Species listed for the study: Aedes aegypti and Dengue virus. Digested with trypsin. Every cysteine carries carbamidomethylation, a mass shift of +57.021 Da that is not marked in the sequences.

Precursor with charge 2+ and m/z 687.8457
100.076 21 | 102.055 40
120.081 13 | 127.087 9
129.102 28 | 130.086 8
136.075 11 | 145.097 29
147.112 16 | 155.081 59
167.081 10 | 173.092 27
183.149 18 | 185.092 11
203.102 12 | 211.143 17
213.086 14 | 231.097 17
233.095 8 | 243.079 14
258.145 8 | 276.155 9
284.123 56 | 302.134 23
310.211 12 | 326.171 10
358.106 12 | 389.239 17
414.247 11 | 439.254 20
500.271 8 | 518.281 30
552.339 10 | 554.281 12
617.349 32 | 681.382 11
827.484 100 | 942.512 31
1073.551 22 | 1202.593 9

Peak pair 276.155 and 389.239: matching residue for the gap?
The gap equals 113.084 and corresponds to leucine or isoleucine (L/I), which has a residue mass of 113.084.

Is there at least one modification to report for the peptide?
No modifications to list.

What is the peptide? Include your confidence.
ATEMDPIVELEK 99%

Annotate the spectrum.
102.055: E immonium; 129.102: y1-H2O; 130.086: y1-NH3; 145.097: a2; 147.112: y1; 155.081: b2-H2O; 173.092: b2; 183.149: internal-PI-CO; 185.092: internal-DP-CO; 203.102: internal-TE-CO; 211.143: internal-PI; 213.086: internal-DP; 231.097: internal-TE; 258.145: y2-H2O; 276.155: y2; 284.123: b3-H2O; 302.134: b3; 310.211: internal-PIV; 326.171: internal-DPI; 389.239: y3; 414.247: y7²⁺; 439.254: internal-PIVE; 500.271: y4-H2O; 518.281: y4; 552.339: internal-PIVEL; 617.349: y5; 681.382: internal-PIVELE; 827.484: y7; 942.512: y8; 1073.551: y9; 1202.593: y10

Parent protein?
AAEL001471-PA (AaeL_AAEL001471, Q17L15, Aedes aegypti), residues 497 to 508 (other genes whose proteins hold it: 1).

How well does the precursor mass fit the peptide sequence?
That is an error of +1.5 ppm, since the calculated m/z is 687.8447.

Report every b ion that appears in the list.
b2 and b3.